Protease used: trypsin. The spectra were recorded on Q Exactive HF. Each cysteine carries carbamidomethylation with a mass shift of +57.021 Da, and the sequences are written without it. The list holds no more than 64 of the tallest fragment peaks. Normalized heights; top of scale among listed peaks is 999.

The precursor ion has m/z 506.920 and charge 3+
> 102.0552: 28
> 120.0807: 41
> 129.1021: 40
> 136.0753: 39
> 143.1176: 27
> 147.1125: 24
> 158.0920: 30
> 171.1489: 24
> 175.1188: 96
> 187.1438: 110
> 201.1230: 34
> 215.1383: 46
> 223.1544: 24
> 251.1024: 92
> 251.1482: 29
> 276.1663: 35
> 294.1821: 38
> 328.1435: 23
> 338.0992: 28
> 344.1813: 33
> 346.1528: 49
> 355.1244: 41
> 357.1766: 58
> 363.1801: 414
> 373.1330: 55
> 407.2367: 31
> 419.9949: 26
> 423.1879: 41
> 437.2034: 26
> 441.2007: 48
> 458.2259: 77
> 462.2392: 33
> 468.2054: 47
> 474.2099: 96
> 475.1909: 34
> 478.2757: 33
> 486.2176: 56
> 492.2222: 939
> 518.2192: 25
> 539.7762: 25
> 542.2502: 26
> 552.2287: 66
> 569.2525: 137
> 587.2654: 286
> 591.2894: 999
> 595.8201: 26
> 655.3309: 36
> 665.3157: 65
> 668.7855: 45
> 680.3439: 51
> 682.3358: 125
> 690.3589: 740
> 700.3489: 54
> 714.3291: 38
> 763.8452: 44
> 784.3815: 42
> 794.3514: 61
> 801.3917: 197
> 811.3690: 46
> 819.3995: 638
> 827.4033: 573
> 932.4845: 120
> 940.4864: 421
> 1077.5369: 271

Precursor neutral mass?
1517.738 Da, where the mass equals 3 times (m/z − 1.00728).

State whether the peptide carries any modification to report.
Nope.

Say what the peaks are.
ion	m/z
y(5)	591.2894
y(4)	492.2222
y(6)	690.3589
y(7)	819.3995
y(3)	363.1801
b(5)	587.2654
y(7)-H2O	801.3917
b(5)-H2O	569.2525
b(6)-H2O	682.3358
y(8)	932.4845
a(2)	187.1438
y(4)-H2O	474.2099
y(1)	175.1188
b(4)	458.2259
internal-LEN	357.1766
internal-LENE	486.2176
internal-ENE	373.1330
b(6)	700.3489
y(3)-NH3	346.1528
b(4)-NH3	441.2007
b(2)	215.1383
internal-ENE-H2O	355.1244
y(4)-NH3	475.1909
b(3)	344.1813
y(1)-NH3	158.0920
imm E	102.0552

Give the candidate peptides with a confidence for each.
TLENELEVVEGMR (confident)

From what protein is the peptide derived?
Uncharacterized protein (PPAR00522_LOCUS16354, A0A7S0V829, Polytomella parva), residues 209 to 221.